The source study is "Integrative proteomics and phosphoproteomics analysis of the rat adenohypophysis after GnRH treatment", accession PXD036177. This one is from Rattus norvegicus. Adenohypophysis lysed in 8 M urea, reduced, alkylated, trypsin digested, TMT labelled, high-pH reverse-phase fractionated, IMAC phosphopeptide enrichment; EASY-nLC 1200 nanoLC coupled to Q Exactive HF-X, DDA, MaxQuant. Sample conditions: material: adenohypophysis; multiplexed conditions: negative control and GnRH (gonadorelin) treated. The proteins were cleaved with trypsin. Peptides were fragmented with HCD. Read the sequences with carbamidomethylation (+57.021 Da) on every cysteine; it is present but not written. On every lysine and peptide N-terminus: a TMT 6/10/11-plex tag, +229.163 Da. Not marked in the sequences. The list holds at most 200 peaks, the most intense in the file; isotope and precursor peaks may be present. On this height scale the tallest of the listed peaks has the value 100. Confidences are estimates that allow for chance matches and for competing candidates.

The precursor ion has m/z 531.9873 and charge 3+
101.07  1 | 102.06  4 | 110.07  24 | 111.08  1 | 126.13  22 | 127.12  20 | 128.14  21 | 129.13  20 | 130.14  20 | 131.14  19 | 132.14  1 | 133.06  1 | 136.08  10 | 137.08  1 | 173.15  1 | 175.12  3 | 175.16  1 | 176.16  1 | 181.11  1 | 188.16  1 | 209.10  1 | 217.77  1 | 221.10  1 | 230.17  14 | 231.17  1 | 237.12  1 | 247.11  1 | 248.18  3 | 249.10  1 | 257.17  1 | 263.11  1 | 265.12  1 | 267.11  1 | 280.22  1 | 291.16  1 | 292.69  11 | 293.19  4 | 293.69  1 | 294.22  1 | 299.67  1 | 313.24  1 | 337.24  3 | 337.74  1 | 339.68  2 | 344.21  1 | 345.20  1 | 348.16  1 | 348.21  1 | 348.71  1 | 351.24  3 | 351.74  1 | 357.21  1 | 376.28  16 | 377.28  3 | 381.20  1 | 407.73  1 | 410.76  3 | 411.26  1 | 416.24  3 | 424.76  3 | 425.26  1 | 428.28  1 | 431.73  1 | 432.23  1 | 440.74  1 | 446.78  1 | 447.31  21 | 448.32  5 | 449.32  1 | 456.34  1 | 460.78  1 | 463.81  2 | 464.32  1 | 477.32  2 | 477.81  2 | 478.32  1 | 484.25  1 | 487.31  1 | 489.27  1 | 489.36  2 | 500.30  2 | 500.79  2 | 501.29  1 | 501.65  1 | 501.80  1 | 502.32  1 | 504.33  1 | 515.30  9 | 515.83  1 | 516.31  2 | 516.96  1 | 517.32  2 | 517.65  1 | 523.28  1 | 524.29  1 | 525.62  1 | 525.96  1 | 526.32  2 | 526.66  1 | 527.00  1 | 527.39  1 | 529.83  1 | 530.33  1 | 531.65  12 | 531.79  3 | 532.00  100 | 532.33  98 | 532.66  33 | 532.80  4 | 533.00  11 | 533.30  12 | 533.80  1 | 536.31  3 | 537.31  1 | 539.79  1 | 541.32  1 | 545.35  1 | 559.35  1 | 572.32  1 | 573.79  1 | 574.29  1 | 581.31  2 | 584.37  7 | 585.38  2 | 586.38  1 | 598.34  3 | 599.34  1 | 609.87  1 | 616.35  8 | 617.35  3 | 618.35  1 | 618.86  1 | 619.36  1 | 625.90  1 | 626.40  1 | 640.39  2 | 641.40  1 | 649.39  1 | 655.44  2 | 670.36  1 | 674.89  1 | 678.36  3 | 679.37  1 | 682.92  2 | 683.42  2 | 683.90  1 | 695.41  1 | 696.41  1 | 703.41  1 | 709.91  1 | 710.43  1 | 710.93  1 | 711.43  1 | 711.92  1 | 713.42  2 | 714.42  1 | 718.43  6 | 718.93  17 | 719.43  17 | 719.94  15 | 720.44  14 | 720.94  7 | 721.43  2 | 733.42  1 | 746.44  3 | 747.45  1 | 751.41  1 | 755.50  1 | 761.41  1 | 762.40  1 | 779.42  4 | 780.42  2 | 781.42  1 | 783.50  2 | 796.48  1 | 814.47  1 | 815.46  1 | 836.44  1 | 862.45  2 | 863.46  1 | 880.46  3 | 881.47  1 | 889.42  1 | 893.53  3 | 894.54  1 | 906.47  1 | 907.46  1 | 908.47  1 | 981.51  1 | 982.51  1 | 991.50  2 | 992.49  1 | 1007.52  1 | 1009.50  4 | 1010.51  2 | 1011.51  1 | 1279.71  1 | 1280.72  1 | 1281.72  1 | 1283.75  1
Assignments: 376.28 (y1 +K), 536.31 (y2 +C), 649.39 (y3 +I), 746.44 (y4 +P), 906.47 (y5 +C), 1007.52 (y6 +T), 294.22 (b1++ +K), 424.76 (b3++ +TC), 529.83 (b5++ +PI), 230.17 (whole tag), 126.13 (tag reporter), 127.12 (tag reporter), 128.14 (tag reporter), 129.13 (tag reporter), 130.14 (tag reporter), 131.14 (tag reporter), 132.14 (tag reporter isotope), 231.17 (whole tag isotope), 377.28 (y1 isotope), 425.26 (b3++ isotope), 530.33 (b5++ isotope), 537.31 (y2 isotope), 747.45 (y4 isotope)
Best candidate: KTCPICK
Match probability: 90%
Other possibilities: none in contention
Formula: C61[13C]12H127N14[15N]3O17S2
Calculated monoisotopic mass: 1592.9351 Da
Precursor error: +3.1 ppm
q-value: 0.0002
Source protein: E3 ubiquitin-protein ligase RNF167 (Rnf167, Q5XIL0)
Organism: Rattus norvegicus
Further peaks fit a co-eluting peptide: DAVTYTEHAK [z=3] - 416.24 (b2), 447.31 (y2), 515.30 (b3), 584.37 (y3), 616.35 (b4), 713.42 (y4), 779.42 (b5), 880.46 (b6), 1009.50 (b7)